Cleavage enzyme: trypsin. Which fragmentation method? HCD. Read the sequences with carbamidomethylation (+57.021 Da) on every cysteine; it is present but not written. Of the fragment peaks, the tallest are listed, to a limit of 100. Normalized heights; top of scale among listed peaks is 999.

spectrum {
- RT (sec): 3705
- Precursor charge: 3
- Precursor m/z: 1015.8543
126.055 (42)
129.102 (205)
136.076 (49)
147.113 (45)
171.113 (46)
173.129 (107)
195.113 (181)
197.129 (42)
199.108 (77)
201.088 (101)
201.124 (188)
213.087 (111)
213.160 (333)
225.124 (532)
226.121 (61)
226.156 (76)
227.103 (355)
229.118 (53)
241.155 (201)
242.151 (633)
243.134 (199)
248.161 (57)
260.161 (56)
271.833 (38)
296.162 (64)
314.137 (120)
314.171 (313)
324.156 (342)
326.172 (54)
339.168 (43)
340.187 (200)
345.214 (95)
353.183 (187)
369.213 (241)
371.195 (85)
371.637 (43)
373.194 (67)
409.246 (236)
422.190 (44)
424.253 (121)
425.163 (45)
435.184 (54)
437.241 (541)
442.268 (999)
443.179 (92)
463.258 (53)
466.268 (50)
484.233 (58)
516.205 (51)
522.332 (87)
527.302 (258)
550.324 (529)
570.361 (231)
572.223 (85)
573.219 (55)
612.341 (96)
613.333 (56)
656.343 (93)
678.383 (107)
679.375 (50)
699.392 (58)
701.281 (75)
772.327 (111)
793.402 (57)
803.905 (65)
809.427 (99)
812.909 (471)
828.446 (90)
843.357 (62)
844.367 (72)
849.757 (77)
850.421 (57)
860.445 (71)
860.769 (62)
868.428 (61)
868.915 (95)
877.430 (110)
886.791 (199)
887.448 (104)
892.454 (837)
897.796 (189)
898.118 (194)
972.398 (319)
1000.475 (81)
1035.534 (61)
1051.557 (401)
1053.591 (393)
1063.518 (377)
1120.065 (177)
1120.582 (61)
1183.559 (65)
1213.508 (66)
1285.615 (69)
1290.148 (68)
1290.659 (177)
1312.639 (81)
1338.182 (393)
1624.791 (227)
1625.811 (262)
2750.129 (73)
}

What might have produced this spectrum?
[Acetyl]-SLQPPELIGAMLEPTDEEPKEEKPPTK
Reliability: confident, 98%

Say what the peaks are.
ion	m/z
y1	147.113
y2	248.161
y3	345.214
y4	442.268
y5	570.361
y7	828.446
y9	1053.591
y9++	527.302
y11++	656.343
y14	1624.791
y14++	812.909
y15++	877.430
y19++	1063.518
y20++	1120.065
y24++	1338.182
y24+++	892.454
b2	243.134
b3	371.195
y1-H2O	129.102
y4-H2O	424.253
y14-H2O++	803.905
y15-H2O++	868.428
y15-NH3++	868.915
b2-H2O	225.124
b3-H2O	353.183
IGA internal	242.151
PPT internal	296.162
PTD internal	314.137
PPE internal	324.156
PEL internal	340.187
IGAM internal	373.194
PPEL internal	437.241
EPTD internal	443.179
PPELI internal	550.324
PTDEE internal	572.223